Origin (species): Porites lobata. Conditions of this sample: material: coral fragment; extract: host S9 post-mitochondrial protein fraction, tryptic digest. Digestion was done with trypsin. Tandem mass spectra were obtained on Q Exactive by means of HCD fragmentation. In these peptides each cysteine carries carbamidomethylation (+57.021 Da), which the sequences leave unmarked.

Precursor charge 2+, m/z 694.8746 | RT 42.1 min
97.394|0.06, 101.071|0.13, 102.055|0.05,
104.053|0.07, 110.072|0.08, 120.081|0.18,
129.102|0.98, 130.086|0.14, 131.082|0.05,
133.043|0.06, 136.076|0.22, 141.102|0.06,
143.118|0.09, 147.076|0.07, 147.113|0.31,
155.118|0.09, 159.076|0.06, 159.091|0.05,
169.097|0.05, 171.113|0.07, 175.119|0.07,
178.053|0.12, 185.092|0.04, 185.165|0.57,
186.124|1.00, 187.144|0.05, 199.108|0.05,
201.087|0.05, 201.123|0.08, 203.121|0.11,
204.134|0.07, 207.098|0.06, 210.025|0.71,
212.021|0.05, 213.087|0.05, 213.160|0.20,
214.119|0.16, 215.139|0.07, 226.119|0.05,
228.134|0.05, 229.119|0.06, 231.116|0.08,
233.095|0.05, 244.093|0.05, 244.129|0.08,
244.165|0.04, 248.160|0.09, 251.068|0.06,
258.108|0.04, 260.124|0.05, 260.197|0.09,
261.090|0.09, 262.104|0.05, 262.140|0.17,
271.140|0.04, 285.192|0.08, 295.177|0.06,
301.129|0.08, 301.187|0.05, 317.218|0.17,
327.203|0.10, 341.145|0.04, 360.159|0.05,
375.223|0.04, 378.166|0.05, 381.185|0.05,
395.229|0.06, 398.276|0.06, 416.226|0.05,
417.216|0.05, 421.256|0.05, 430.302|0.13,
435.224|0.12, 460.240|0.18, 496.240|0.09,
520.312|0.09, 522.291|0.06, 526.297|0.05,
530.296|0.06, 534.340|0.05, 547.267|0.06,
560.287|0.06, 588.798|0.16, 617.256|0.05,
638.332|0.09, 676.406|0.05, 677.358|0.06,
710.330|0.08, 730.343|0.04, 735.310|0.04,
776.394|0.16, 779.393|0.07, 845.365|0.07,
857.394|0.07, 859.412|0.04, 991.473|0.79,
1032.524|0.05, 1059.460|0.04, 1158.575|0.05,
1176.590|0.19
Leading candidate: LVGKPDQEFLDK 0.99
Molecular formula: C63H101N15O20
Backbone bonds with an ion: 9 of 11
From protein: mitogen-activated protein kinase (PLOB_00041957, A0ABN8PHY1)
Residues: 238-249
Neutral mass: 1387.735 Da
Peak identities:
| m/z | ion |
|---|---|
| 101.071 | immonium Q |
| 102.055 | immonium E |
| 120.081 | immonium F |
| 129.102 | y1-H2O |
| 130.086 | y1-NH3 |
| 147.113 | y1 |
| 185.165 | a2 |
| 213.160 | b2 |
| 244.129 | y2-H2O |
| 262.140 | y2 |
| 285.192 | internal VGK |
| 341.145 | internal PDQ |
| 375.223 | y3 |
| 398.276 | b4 |
| 496.240 | y8^2 |
| 522.291 | y4 |
| 560.287 | y9^2 |
| 588.798 | y10^2 |
| 617.256 | internal PDQEF |
| 638.332 | y11^2 |
| 730.343 | internal PDQEFL |
| 779.393 | y6 |
| 991.473 | y8 |
| 1158.575 | y10-H2O |
| 1176.590 | y10 |